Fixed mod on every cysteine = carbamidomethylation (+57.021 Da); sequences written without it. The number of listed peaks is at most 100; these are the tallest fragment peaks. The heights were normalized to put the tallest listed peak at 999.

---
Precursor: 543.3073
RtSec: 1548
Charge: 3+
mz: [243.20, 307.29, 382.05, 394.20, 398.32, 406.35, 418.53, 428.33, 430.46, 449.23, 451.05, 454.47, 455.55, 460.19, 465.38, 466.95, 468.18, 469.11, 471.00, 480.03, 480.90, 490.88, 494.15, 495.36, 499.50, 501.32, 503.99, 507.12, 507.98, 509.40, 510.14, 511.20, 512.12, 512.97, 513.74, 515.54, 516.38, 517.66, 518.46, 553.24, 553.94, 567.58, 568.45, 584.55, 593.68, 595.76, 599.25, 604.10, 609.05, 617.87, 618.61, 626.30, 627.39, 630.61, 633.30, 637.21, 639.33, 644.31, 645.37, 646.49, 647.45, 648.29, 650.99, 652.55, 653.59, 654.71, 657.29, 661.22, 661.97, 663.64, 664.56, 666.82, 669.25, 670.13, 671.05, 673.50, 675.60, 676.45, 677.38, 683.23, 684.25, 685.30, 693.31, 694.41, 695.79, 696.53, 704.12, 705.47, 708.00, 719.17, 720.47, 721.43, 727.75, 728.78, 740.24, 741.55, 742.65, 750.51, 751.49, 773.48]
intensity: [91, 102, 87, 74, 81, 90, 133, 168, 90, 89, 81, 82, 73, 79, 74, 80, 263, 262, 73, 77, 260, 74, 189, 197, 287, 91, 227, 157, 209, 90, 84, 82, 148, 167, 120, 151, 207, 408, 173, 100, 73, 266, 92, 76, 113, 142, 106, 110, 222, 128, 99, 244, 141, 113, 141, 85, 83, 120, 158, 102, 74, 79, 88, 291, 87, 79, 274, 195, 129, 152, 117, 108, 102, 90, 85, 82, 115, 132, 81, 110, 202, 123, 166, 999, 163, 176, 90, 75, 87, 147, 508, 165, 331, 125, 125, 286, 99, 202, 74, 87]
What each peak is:
  307.29 y2
  394.20 y3
  495.36 y4
  517.66 b11(2+)
  567.58 b12(2+)
  693.31 y6
  708.00 y14(2+)
  741.55 b15(2+)
Candidate: GRRPGVGVGVVVTSCK
How sure: confident
Modified residues: only the fixed ones; Matched intensity: 11%; Protein match: Nucleotide triphosphate diphosphatase NUDT15 (NUDT15, Q9NV35); Precursor neutral mass: 1626.900 Da; Order not fixed by the main ion series: G1-R2, R3-V10

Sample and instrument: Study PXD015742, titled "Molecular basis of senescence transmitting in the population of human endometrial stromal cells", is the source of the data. Sampled organism(s): Homo sapiens. Serum-free conditioned medium (16 h) lyophilized, TCA-precipitated, SDS-PAGE (8 gel lanes), in-gel trypsin digestion; nanoLC C18, LTQ Orbitrap Velos, CID and HCD, triplicate injections, spectral counting. The protease used was trypsin. Mass spectrometer: LTQ Orbitrap Velos. MS2 resolution: low (0.5 m/z tolerance).